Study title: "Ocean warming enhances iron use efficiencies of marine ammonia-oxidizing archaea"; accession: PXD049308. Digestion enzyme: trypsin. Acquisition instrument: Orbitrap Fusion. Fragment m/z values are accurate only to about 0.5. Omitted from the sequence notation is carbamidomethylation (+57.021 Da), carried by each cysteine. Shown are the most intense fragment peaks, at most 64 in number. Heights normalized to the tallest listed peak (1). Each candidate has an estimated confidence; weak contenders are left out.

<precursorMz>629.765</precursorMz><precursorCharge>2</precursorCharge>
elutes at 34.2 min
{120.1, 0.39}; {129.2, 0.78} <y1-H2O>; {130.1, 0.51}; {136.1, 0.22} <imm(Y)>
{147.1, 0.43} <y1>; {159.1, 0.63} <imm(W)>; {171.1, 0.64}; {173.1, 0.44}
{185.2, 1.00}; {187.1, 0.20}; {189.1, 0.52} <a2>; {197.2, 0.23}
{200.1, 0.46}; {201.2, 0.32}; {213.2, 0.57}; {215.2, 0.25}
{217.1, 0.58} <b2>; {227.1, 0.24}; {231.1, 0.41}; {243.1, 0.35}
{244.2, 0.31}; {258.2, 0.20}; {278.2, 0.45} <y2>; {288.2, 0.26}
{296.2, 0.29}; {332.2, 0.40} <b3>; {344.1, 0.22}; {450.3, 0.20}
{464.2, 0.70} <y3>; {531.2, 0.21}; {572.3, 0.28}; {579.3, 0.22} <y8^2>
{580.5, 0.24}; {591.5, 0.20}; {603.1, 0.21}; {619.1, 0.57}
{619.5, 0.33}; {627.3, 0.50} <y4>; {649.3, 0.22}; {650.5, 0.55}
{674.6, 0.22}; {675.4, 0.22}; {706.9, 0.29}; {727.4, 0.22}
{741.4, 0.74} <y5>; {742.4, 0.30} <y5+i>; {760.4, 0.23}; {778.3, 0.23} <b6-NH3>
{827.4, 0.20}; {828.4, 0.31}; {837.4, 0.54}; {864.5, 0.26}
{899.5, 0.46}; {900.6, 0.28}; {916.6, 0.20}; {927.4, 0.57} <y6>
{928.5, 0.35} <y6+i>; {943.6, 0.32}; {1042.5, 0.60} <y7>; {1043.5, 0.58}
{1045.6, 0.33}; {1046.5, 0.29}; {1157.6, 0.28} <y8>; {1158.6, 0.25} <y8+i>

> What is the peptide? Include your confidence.
TDDWNYWMK (99%)

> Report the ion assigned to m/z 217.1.
The identity of the m/z 217.1 peak is b2: the first 2 residues (TD), charge 1+.